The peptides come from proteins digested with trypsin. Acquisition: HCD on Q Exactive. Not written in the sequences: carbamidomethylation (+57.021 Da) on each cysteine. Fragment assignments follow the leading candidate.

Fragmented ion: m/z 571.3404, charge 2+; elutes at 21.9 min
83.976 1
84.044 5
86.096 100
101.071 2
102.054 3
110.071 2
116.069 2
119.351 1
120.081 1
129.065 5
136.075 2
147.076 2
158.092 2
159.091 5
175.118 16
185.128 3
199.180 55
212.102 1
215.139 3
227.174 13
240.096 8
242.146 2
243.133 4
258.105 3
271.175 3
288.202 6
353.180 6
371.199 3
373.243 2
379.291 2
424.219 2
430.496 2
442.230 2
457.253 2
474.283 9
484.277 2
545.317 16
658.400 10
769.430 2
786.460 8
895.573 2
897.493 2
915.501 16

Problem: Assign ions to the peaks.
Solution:
86.10 → Imm-L/I
199.18 → a2
175.12 → y1
915.50 → y7
545.32 → y4
227.17 → b2
658.40 → y5
474.28 → y3
786.46 → y6
240.10 → int EQ-H2O
288.20 → y2
159.09 → Imm-W
84.04 → Imm-E-H2O
243.13 → int IE
102.05 → Imm-E
185.13 → int LA
258.11 → int EQ
271.18 → y2-NH3
215.14 → int IE-CO
158.09 → y1-NH3
457.25 → y3-NH3
442.23 → int EQLA
769.43 → y6-NH3
101.07 → Imm-Q
897.49 → y7-H2O
484.28 → b4

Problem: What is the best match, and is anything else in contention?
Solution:
1. LIEQLAWLR [firm]

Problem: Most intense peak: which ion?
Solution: Assignment for m/z 86.096: Imm-L/I, i.e. the immonium ion of leucine or isoleucine.

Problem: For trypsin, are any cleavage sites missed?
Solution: Count: 0.